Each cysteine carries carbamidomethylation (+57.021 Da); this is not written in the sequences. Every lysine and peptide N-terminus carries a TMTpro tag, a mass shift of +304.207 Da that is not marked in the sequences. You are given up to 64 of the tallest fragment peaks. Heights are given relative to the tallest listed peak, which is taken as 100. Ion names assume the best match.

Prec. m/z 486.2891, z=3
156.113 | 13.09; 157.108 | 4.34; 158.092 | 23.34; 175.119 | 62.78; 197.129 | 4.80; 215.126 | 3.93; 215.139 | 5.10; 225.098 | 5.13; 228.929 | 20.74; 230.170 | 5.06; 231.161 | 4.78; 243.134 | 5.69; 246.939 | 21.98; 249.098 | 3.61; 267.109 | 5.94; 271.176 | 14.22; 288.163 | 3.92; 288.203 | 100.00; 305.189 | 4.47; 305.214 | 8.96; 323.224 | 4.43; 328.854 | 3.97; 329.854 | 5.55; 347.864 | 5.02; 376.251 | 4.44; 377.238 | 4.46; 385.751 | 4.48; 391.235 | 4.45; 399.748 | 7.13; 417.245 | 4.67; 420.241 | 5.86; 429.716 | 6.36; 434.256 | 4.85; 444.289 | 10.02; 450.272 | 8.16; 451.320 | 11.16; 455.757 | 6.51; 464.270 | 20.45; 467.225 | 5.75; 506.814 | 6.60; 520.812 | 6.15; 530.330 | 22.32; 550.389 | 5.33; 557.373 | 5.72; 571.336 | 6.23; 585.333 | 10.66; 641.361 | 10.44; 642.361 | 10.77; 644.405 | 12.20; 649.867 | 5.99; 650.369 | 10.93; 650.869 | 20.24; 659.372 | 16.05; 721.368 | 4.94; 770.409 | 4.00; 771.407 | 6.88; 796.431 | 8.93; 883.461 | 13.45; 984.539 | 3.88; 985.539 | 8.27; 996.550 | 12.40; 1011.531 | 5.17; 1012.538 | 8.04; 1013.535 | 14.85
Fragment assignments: 157.108 = y1-H2O, 158.092 = y1-NH3, 175.119 = y1, 215.139 = int(EL-CO), 225.098 = int(SH), 231.161 = b1^2, 243.134 = int(EL), 249.098 = int(HE-H2O), 267.109 = int(HE), 271.176 = y2-NH3, 288.203 = y2, 305.214 = tag ion, 391.235 = b4-NH3^2, 399.748 = b4^2, 417.245 = y3, 455.757 = b5-NH3^2, 464.270 = b5^2, 467.225 = int(LSHE), 520.812 = b6^2, 530.330 = y4, 557.373 = b2-NH3, 585.333 = b7^2, 641.361 = y5-H2O, 644.405 = b3-NH3, 659.372 = y5, 796.431 = y6, 883.461 = y7, 996.550 = y8
Best match: RLSHELELR
Confidence: 99%
Mods: only the fixed ones
Formula: C57[13C]7H110N18[15N]2O18
Theoretical neutral mass: 1455.8483 Da
Error: -1.9 ppm
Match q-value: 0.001
Source protein: Spectrin beta chain, non-erythrocytic 2 (Sptbn2, Q9QWN8)
Taxon: Rattus norvegicus
Neutral mass: 1455.845 Da
Order not shown by the fragments: none

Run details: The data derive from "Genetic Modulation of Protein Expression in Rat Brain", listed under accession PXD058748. The sample was sourced from Rattus norvegicus. Experimental condition: material: whole brain. The peptides come from proteins digested with trypsin. The instrument was Orbitrap Fusion, and the fragmentation method was HCD.